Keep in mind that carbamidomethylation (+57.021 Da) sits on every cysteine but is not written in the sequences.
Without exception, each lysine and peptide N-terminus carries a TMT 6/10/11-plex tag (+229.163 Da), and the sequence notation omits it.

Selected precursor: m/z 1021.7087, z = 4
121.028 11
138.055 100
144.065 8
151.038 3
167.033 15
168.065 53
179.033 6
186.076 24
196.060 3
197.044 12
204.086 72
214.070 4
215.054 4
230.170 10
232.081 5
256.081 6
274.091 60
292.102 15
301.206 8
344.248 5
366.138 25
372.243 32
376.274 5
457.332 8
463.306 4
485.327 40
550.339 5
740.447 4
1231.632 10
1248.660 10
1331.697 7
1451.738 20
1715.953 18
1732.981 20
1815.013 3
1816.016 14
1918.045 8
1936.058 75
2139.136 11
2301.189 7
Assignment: AAIPSALDTNSSK, glycosylated (about 2351 Da of glycan, composition uncertain), good, 90%
Precursor neutral mass: 4082.806 Da
Interpreted peaks:
- y1, 376.274
- y2, 463.306
- y3, 550.339
- y10, 1248.660
- b1, 301.206
- b2, 372.243
- b3, 485.327
- b6, 740.447
- y10-17, 1231.632
- a2, 344.248
- a3, 457.332
- oxonium HexNAc fragment, 138.055
- oxonium HexNAc fragment, 144.065
- oxonium HexNAc-2H2O, 168.065
- oxonium HexNAc-H2O, 186.076
- oxonium HexNAc, 204.086
- oxonium HexHexNAc, 366.138
- Y0, 1732.981
- Y1, 1936.058
- Y2, 2139.136
- Y3, 2301.189
- tag ion, 230.170

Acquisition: Sample origin: Homo sapiens. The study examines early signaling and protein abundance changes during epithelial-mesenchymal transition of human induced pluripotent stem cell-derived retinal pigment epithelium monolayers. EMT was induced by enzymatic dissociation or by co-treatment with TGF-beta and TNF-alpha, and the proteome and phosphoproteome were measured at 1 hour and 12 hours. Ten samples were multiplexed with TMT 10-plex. Experimental condition: strain: hiPSC-derived retinal pigment epithelium (from IMR-90 fibroblast iPSCs); material: cells. Enzyme: trypsin. Source instrument: Q Exactive. The software merged each recognised isotope cluster into one peak at charge 1.